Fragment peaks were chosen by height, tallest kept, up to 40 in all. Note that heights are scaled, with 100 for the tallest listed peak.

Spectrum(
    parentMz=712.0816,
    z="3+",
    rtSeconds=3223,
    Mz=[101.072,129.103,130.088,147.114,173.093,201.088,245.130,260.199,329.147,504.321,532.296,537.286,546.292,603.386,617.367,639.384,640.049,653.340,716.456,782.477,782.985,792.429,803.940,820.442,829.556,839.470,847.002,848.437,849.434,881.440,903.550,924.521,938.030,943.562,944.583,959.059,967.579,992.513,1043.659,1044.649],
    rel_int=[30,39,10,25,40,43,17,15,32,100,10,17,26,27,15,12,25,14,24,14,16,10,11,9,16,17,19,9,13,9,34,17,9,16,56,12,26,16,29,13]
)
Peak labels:
ion	m/z
y1	147.114
y2	260.199
y4	504.321
y5	603.386
y7	829.556
y8	944.583
y9	1043.659
y15^2+	847.002
y16^2+	903.550
y17^2+	967.579
b2	201.088
b3	329.147
b9	992.513
b10^2+	546.292
b12^2+	653.340
b17^2+	938.030
y1-H2O	129.103
y1-NH3	130.088
y17-NH3^2+	959.059
b10-H2O^2+	537.286
a2	173.093
int PF	245.130
Q immonium	101.072
Candidate sequences:
* AEQLETGLKVVDLLVPFLK plus a sodium ion in place of a proton (+21.982 Da), site not determined, 90%

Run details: Organism(s): Desulfofundulus sp. TPOSR. Sample details: strain: TPOSR (DSM 110707); genome: GCF_011393055.1; material: cells; treatment: lactate (20 mM) as electron donor; time: mid-exponential phase. Peptides were generated by digestion with trypsin. The peptide ions were fragmented by HCD; the mass spectrometer was Orbitrap Exploris 480.